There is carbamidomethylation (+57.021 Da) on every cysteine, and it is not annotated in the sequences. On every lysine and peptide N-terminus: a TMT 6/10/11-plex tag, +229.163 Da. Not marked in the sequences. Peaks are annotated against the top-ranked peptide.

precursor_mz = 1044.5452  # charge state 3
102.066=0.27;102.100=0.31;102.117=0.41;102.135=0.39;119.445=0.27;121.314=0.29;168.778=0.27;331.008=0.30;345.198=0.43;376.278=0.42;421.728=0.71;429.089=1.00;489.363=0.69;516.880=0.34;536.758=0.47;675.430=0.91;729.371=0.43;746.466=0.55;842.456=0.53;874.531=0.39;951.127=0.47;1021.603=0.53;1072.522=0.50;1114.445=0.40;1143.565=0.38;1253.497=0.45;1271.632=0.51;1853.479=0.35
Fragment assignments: 675.430 [y4+], 489.363 [y2+], 746.466 [y5+], 842.456 [b6+], 1021.603 [y7+], 1271.632 [b10+], 1072.522 [b8+], 345.198 [b1+], 729.371 [b5+], 376.278 [y1+], 874.531 [y6+], 1143.565 [b9+]
ID: DPDTAIDDAQVELDAQALFQAGELK (0.90)
Modifications: only the fixed ones
Formula: C131[13C]8H221N31[15N]2O48
Theoretical neutral mass: 3130.6076 Da
Error: +2.0 ppm
Share of listed intensity explained: 48%

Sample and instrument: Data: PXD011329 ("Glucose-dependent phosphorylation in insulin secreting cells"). Species: Rattus norvegicus. Experimental condition: strain: INS-1E; material: cell lysate; medium: Krebs-Ringer bicarbonate HEPES buffer; multiplexed conditions: high glucose 16.7 mM and low glucose 2.5 mM at 5, 30 and 60 min. Digestion protease: trypsin. MS used: LTQ Orbitrap Elite.